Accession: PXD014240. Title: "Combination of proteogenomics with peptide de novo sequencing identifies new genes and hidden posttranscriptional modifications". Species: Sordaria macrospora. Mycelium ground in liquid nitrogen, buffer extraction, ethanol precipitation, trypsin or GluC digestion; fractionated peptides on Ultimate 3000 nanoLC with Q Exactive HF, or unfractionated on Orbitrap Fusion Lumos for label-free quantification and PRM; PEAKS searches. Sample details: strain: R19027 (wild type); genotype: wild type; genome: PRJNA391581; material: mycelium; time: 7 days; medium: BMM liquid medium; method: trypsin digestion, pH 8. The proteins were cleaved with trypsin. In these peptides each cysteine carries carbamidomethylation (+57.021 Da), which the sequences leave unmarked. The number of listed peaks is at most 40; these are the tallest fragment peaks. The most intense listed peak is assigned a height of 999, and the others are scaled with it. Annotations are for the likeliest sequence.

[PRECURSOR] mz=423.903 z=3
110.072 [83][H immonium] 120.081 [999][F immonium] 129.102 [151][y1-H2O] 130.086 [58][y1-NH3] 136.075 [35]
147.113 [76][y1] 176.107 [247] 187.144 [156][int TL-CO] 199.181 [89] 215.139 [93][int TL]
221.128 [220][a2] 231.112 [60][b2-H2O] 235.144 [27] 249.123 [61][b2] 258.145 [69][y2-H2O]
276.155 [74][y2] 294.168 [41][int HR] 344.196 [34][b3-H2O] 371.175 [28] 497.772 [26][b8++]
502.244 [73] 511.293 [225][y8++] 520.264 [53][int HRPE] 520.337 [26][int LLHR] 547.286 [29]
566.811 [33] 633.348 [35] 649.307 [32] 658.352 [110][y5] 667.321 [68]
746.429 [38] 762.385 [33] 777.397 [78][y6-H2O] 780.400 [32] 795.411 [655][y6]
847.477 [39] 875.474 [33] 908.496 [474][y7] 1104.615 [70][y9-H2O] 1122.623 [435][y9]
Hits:
1) FTLLHRPEEK (confidence 0.99)
Mods: none
Chemical formula: C58H92N16O16
Calculated monoisotopic mass: 1268.6877 Da
Cleavages seen: 7 of 9
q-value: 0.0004
Precursor neutral mass: 1268.687 Da